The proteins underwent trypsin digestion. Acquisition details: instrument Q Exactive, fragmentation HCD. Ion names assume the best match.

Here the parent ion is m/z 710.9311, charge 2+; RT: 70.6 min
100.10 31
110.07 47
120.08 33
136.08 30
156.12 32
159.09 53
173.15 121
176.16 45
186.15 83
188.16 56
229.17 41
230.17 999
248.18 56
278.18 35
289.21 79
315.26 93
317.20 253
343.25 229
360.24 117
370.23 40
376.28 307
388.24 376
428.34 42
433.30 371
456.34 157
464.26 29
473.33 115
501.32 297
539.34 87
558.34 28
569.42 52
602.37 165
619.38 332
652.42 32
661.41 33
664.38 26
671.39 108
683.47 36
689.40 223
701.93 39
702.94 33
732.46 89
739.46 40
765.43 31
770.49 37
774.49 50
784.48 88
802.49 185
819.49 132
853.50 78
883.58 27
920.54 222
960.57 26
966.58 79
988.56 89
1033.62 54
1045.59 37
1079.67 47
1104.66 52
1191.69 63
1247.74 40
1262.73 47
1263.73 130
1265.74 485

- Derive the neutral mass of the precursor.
  The value is 1419.848 Da, the product of (m/z − 1.00728) and 2.

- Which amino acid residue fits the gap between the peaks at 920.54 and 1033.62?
  The step is 113.08; leucine or isoleucine (L/I) has residue mass 113.08 and matches it.

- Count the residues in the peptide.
  Peptide length = 9 residues.

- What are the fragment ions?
  376.28 [y1+], 433.30 [y2+], 619.38 [y3+], 732.46 [y4+], 819.49 [y5+], 920.54 [y6+], 1033.62 [y7+], 1104.66 [y8+], 317.20 [b1+], 388.24 [b2+], 501.32 [b3+], 602.37 [b4+], 689.40 [b5+], 802.49 [b6+], 988.56 [b7+], 1045.59 [b8+], 370.23 [b2-H2O+], 671.39 [b5-H2O+], 784.48 [b6-H2O+], 289.21 [a1+], 360.24 [a2+], 473.33 [a3+], 661.41 [a5+], 774.49 [a6+], 960.57 [a7+], 701.93 [p-H2O++], 159.09 [Imm-W], 230.17 [whole tag]

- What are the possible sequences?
  (tmt)-SAITSLWGK(tmt), very high

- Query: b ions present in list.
  b1, b2, b3, b4, b5, b6, b7 and b8.

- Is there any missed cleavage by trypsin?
  Missed sites: 0.